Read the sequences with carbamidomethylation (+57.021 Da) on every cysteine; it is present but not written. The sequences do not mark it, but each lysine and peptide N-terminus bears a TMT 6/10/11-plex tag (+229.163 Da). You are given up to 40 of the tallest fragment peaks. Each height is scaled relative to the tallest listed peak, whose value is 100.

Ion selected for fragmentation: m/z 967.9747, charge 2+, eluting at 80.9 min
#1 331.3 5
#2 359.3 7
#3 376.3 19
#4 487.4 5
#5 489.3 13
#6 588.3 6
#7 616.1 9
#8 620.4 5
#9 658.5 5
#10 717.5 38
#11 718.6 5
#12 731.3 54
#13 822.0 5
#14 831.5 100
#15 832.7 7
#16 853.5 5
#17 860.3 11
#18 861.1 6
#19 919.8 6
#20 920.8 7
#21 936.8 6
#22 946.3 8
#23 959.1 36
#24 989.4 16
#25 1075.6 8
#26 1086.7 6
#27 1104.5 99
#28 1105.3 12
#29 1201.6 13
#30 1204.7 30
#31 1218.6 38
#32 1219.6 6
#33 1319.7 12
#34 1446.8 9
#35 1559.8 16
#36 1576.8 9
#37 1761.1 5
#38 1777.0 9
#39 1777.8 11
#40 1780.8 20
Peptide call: EQEDEEDNPMLK
Assignment confidence: 0.99
Calculated mass: 1933.9345 Da
Backbone bonds with an ion: 11 of 11
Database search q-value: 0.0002
Protein's organism: Paratrimastix pyriformis
Observed mass: 1933.935 Da
Residues the ladder does not order: none
Assigned peaks: 331.3 = a1+; 376.3 = y1+; 487.4 = b2+; 489.3 = y2+; 588.3 = a3+; 620.4 = y3+; 717.5 = y4+; 718.6 = y4+ M+1; 731.3 = b4+; 831.5 = y5+; 832.7 = y5+ M+1; 860.3 = b5+; 861.1 = b5+ M+1; 959.1 = prec-H2O++; 989.4 = b6+; 1075.6 = y7+; 1086.7 = b7-H2O+; 1104.5 = b7+; 1105.3 = b7+ M+1; 1201.6 = b8-NH3+; 1204.7 = y8+; 1218.6 = b8+; 1219.6 = b8+ M+1; 1319.7 = y9+; 1446.8 = b10+; 1559.8 = b11+; 1576.8 = y11+

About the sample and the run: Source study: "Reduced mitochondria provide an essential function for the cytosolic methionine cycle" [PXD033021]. This one is from Paratrimastix pyriformis. Recorded for this sample: material: cells; tmt channels: differential centrifugation subcellular fractions (LOPIT). The protease used was trypsin. Mass spectrometer Orbitrap Fusion, fragmentation CID. Low-resolution MS/MS; allow 0.5 m/z on fragment masses.